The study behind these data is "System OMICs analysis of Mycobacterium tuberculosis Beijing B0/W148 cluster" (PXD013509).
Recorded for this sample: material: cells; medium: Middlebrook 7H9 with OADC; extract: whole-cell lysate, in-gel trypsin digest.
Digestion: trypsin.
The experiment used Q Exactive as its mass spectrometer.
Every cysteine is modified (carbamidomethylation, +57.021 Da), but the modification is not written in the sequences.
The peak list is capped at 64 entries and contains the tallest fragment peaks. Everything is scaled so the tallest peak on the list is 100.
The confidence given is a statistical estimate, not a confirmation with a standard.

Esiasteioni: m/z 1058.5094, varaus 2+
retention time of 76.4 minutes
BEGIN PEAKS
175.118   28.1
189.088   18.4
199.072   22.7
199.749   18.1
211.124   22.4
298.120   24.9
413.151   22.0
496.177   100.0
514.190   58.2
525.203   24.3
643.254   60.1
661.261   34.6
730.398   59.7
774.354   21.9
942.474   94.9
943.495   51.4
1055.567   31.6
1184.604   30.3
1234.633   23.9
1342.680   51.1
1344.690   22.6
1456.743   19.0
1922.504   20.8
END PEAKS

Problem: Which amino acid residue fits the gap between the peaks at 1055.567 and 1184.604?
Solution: With a residue mass of 129.043, glutamate (E) matches the gap of 129.037.

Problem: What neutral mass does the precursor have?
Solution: 2115.004 Da = 2 × (m/z − 1.00728).

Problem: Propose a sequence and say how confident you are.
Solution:
1) [Gln->pyro-Glu]-QWDTFLSAELPDWLAANR | 99%

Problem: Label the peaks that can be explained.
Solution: {"b4-H2O": 496.177, "y8": 942.474, "b5-H2O": 643.254, "y6": 730.398, "b4": 514.190, "y12": 1342.680, "b5": 661.261, "y9": 1055.567, "y10": 1184.604, "y1": 175.118, "b2": 298.120, "b3": 413.151, "b6": 774.354}

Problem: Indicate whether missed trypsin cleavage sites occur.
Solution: Missed sites: 0.

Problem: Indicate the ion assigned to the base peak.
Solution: It is b4-H2O at m/z 496.177: the first 4 residues (QWDT), charge 1+ after loss of water.

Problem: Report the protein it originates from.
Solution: MPT51/MPB51 antigen (mpt51, P9WQN7), residues 115 to 132.

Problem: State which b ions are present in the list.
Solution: b2, b3, b4, b5 and b6.